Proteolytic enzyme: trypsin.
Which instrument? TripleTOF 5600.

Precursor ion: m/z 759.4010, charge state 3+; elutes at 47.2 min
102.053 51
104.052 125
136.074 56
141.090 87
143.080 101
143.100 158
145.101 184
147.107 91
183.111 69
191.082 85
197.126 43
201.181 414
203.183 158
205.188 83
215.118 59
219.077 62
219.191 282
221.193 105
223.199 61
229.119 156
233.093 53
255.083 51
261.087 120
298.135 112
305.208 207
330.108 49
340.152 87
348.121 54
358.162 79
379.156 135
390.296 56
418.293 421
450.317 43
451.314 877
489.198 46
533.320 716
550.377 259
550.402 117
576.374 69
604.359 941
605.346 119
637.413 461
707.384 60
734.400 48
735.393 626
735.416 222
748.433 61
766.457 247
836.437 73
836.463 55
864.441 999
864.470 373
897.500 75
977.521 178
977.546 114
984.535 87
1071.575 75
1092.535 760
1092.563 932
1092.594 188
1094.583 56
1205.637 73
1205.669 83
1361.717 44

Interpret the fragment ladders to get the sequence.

A precursor at m/z 759.4010 with charge 3+ means a neutral mass of 2275.181 Da.

The y-ion series, read from the C-terminus, with a start of 19.018 (water plus a proton):
y1 451.314: +432.296 = K(+304.21)
y2 550.377: +99.063 = V
y3 637.413: +87.036 = S
y4 766.457: +129.044 = E
y5 897.500: +131.043 = M
y6 984.535: +87.035 = S
y7 1071.575: +87.040 = S
Subtract the last y ion from the whole peptide (MH+): 1204.61 = a gap, not read here

The b series goes from the N-terminus, and its starting value is a proton (1.007):
b1 418.293: +417.286 = L/I with the terminal +304.21
b2 533.320: +115.027 = D
b3 604.359: +71.039 = A
b4 735.393: +131.034 = M
b5 864.441: +129.048 = E
b6 977.521: +113.080 = L/I
b7 1092.563: +115.042 = D
b8 1205.637: +113.074 = L/I

With a calculated mass of 2275.190 Da, [+304.2054]-LDAMELDLSSMESVK[+304.2054] is the matched peptide. The masses do not tell L from I, so that choice is not read from the ladders.

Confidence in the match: 0.99
Assignments: 104.052 -> Imm-M, 191.082 -> internal SM-CO, 219.077 -> internal SM, 229.119 -> internal LD, 233.093 -> internal ME-CO, 261.087 -> internal ME, 305.208 -> intact tag, 330.108 -> internal SME-H2O, 348.121 -> internal SME, 390.296 -> a1, 418.293 -> b1, 451.314 -> y1, 489.198 -> internal MELD, 533.320 -> b2, 550.377 -> y2, 576.374 -> a3, 604.359 -> b3, 637.413 -> y3, 735.393 -> b4, 748.433 -> y4-H2O, 766.457 -> y4, 864.441 -> b5, 897.500 -> y5, 977.521 -> b6, 984.535 -> y6, 1071.575 -> y7, 1092.563 -> b7, 1205.637 -> b8